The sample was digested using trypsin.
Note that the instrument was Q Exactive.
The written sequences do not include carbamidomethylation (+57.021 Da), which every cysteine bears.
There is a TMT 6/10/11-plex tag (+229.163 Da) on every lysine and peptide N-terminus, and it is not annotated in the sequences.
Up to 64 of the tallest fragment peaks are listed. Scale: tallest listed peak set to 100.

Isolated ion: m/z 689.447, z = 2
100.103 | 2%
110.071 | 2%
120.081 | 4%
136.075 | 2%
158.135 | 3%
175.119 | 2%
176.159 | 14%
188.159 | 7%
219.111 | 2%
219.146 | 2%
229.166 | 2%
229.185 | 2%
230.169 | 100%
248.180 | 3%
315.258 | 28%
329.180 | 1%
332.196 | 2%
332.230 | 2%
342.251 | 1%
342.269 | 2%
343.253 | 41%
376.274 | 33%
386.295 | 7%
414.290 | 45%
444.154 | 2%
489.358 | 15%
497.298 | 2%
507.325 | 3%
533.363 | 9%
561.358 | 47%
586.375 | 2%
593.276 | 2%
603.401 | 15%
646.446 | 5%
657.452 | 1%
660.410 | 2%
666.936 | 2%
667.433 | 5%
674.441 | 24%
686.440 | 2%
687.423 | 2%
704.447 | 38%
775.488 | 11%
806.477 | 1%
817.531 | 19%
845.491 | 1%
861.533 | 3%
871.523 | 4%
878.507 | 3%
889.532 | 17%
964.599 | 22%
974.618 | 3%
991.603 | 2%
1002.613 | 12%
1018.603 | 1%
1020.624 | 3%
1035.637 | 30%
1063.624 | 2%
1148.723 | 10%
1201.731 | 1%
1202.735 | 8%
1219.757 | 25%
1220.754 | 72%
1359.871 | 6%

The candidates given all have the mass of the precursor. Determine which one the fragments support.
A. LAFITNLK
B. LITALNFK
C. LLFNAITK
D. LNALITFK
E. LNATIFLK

A. Matches among the b and y ions: 14 for A, 4 for B, 6 for C, 4 for D and 6 for E.

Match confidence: near certain
Annotation: imm. F 120.081, internal AF 219.111, intact tag 230.169, a(1) 315.258, internal ITN 329.180, internal AFI 332.196, b(1) 343.253, y(1) 376.274, a(2) 386.295, b(2) 414.290, y(2) 489.358, a(3) 533.363, b(3) 561.358, y(3)-NH3 586.375, y(3) 603.401, a(4) 646.446, b(4) 674.441, y(4)-H2O 686.440, y(4)-NH3 687.423, y(4) 704.447, b(5) 775.488, y(5) 817.531, a(6) 861.533, b(6)-H2O 871.523, b(6) 889.532, y(6) 964.599, a(7) 974.618, b(7) 1002.613, y(7)-NH3 1018.603, y(7) 1035.637